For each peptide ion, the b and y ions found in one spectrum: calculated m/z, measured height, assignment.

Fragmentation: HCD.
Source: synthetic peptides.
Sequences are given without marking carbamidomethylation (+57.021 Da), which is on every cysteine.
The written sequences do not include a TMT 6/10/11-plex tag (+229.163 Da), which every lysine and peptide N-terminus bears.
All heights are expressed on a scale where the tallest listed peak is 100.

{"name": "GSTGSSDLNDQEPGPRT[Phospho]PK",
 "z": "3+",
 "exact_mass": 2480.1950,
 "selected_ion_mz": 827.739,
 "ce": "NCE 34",
 "mzs": [287.192, 374.224, 376.276, 473.328, 475.271, 531.289, 532.293, 619.325, 659.840, 706.357, 821.384, 830.917, 934.468, 1048.511, 1163.538, 1420.639],
 "intensities": [4, 8, 9, 100, 6, 22, 11, 6, 6, 6, 33, 3, 8, 5, 26, 11],
 "annotation": ["b1+", "b2+", "y1+", "y2+", "b3+", "y7++", "b4+", "b5+", "y9++", "b6+", "b7+", "y12++", "b8+", "b9+", "b10+", "b12+"]}

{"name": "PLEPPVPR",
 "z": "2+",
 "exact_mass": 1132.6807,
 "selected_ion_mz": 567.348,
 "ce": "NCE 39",
 "mzs": [175.119, 272.172, 440.307, 565.346, 569.350, 666.402, 694.388, 807.472, 862.524],
 "intensities": [16, 11, 17, 100, 75, 10, 3, 5, 13],
 "annotation": ["y1+", "y2+", "b2+", "y5+", "b3+", "b4+", "y6+", "y7+", "b6+"]}

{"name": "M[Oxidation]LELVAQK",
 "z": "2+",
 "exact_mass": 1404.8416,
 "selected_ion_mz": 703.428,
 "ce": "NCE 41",
 "mzs": [376.276, 377.206, 490.290, 504.334, 575.371, 619.332, 674.440, 732.416, 787.524, 831.485, 902.522, 916.567, 1029.651],
 "intensities": [96, 19, 4, 51, 100, 17, 47, 11, 33, 5, 2, 20, 20],
 "annotation": ["y1+", "b1+", "b2+", "y2+", "y3+", "b3+", "y4+", "b4+", "y5+", "b5+", "b6+", "y6+", "y7+"]}

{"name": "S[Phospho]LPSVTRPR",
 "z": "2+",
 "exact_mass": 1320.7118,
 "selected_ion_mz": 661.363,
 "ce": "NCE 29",
 "mzs": [175.119, 272.172, 397.169, 406.741, 428.273, 463.283, 510.253, 529.320, 574.307, 628.389, 812.474, 925.558],
 "intensities": [21, 81, 76, 9, 16, 12, 13, 13, 10, 15, 100, 34],
 "annotation": ["y1+", "y2+", "b1+", "y7++", "y3+", "y8++", "b2+", "y4+", "b8++", "y5+", "y7+", "y8+"]}

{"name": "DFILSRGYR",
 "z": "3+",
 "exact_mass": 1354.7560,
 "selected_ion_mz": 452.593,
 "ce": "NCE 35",
 "mzs": [175.119, 276.156, 319.672, 338.182, 345.197, 376.214, 395.204, 432.756, 492.266, 506.290, 605.350, 638.337, 718.434, 751.421, 805.466],
 "intensities": [27, 3, 4, 3, 43, 4, 26, 5, 100, 68, 59, 3, 10, 4, 3],
 "annotation": ["y1+", "y4++", "y5++", "y2+", "b1+", "y6++", "y3+", "y7++", "b2+", "y8++", "b3+", "y5+", "b4+", "y6+", "b5+"]}

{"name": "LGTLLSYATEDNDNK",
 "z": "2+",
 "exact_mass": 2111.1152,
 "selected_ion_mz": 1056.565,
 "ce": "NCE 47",
 "mzs": [343.254, 376.276, 400.276, 490.319, 501.323, 605.346, 614.407, 719.389, 727.492, 814.524, 834.415, 977.587],
 "intensities": [61, 29, 67, 37, 100, 4, 42, 6, 17, 11, 1, 1],
 "annotation": ["b1+", "y1+", "b2+", "y2+", "b3+", "y3+", "b4+", "y4+", "b5+", "b6+", "y5+", "b7+"]}

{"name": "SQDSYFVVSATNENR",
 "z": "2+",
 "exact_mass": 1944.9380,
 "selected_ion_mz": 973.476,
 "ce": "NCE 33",
 "mzs": [175.119, 289.162, 317.202, 418.204, 445.261, 532.247, 560.288, 633.295, 647.320, 704.332, 791.364, 810.383, 890.433, 957.452, 989.501, 1056.520, 1136.569, 1155.588, 1242.620, 1299.633, 1313.657, 1386.665, 1414.705, 1501.692, 1629.750, 1657.791, 1771.834],
 "intensities": [21, 37, 24, 5, 17, 6, 100, 8, 22, 9, 30, 29, 23, 42, 17, 37, 15, 24, 6, 8, 2, 34, 3, 5, 3, 2, 2],
 "annotation": ["y1+", "y2+", "b1+", "y3+", "b2+", "y4+", "b3+", "y5+", "b4+", "y6+", "y7+", "b5+", "y8+", "b6+", "y9+", "b7+", "y10+", "b8+", "b9+", "y11+", "b10+", "y12+", "b11+", "y13+", "y14+", "b13+", "b14+"]}

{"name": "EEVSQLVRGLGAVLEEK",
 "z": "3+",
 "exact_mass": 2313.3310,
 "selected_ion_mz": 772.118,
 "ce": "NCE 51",
 "mzs": [359.213, 376.276, 488.255, 505.318, 585.838, 587.324, 614.348, 634.361, 670.890, 674.356, 699.401, 734.920, 747.445, 802.414, 846.513, 915.498, 974.572, 1014.567, 1144.677, 1340.774],
 "intensities": [55, 32, 100, 21, 2, 51, 2, 16, 1, 41, 4, 5, 11, 63, 3, 27, 2, 9, 1, 1],
 "annotation": ["b1+", "y1+", "b2+", "y2+", "b8++", "b3+", "b9++", "y3+", "b10++", "b4+", "b11++", "b12++", "y4+", "b5+", "y5+", "b6+", "y7+", "b7+", "y9+", "b10+"]}

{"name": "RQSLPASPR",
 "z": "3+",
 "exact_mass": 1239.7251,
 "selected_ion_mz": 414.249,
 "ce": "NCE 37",
 "mzs": [175.119, 193.639, 257.669, 264.150, 272.172, 301.185, 357.727, 359.204, 386.271, 406.253, 430.241, 441.772, 485.288, 527.294, 533.814, 601.362, 640.378, 714.446, 727.410, 855.468, 882.536],
 "intensities": [16, 8, 5, 12, 9, 19, 13, 10, 8, 17, 29, 18, 12, 100, 2, 6, 6, 7, 8, 6, 2],
 "annotation": ["y1+", "b1++", "b2++", "y5++", "y2+", "b3++", "b4++", "y3+", "b1+", "b5++", "y4+", "b6++", "b7++", "y5+", "b8++", "b3+", "y6+", "b4+", "y7+", "y8+", "b6+"]}